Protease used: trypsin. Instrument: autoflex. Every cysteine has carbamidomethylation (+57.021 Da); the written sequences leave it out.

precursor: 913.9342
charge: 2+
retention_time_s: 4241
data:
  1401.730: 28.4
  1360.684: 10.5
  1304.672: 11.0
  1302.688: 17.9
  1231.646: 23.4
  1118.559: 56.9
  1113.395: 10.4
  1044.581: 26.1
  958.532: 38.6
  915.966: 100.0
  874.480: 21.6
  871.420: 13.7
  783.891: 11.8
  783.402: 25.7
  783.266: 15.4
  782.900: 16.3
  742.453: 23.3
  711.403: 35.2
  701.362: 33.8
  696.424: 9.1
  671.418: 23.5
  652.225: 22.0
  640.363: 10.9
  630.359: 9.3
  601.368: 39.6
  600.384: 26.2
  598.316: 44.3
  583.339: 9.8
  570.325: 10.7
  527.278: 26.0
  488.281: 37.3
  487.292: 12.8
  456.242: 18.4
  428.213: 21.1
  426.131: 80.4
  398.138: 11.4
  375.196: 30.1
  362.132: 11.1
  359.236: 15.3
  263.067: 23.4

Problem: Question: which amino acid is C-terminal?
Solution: K, that is, lysine.

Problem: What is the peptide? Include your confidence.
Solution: M[+15.9949]DYPEMGLCIIINNK (prob. 0.99)

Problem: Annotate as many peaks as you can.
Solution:
b_2	263.067
b_3-CH4SO	362.132
y_3	375.196
a_3	398.138
b_3	426.131
y_4	488.281
y_5	601.368
b_5	652.225
y_12²⁺	701.362
y_13²⁺	782.900
b_6	783.266
y_13²⁺+i	783.402
y_7	874.480
y_9	1044.581
b_9	1113.395
y_11	1304.672
y_12	1401.730

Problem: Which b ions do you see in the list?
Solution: b2, b3, b5, b6 and b9.